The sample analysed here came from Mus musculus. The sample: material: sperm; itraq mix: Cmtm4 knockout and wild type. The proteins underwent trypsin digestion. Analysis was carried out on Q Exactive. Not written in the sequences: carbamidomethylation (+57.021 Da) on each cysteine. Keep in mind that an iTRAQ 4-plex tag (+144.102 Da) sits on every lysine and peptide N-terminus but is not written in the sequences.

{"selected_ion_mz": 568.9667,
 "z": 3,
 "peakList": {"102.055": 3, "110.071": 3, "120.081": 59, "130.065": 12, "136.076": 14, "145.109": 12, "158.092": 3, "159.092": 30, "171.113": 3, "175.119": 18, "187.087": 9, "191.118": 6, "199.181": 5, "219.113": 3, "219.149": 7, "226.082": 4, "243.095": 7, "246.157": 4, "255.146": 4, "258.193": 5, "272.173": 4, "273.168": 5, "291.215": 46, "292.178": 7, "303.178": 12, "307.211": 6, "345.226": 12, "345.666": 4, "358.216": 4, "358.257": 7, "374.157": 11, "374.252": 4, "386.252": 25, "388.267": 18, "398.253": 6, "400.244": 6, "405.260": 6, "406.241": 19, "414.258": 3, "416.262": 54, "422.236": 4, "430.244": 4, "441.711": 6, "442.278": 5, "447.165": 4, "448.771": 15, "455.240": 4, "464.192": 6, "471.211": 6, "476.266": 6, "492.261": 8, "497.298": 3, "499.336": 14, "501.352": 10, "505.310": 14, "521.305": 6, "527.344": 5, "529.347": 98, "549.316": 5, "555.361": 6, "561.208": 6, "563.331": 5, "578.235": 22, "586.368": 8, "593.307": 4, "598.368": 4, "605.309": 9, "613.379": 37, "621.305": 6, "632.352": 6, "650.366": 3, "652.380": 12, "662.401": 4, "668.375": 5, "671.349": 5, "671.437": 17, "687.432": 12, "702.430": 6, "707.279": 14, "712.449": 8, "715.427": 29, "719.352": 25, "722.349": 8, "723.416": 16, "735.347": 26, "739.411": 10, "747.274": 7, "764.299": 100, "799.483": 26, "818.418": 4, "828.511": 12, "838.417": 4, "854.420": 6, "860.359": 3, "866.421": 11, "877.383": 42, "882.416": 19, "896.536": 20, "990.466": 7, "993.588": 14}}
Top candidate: ASILWLIGENCER [0.99]
Elemental formula: C72[13C]3H121N20[15N]O22S; Error: -0.2 ppm; Intensity explained: 41%; Cleavages seen: 10 of 12; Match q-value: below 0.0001; Species: Mus musculus; Measured neutral mass: 1703.878 Da
Fragment matches: {"102.055": "immonium E", "145.109": "cleaved tag", "158.092": "y1-NH3", "159.092": "immonium W", "175.119": "y1", "303.178": "b2", "388.267": "a3", "398.253": "b3-H2O", "416.262": "b3", "447.165": "y3-NH3", "464.192": "y3", "501.352": "a4", "529.347": "b4", "561.208": "y4-NH3", "578.235": "y4", "687.432": "a5", "707.279": "y5", "715.427": "b5", "747.274": "y6-NH3", "764.299": "y6", "828.511": "b6", "860.359": "y7-NH3", "877.383": "y7", "990.466": "y8"}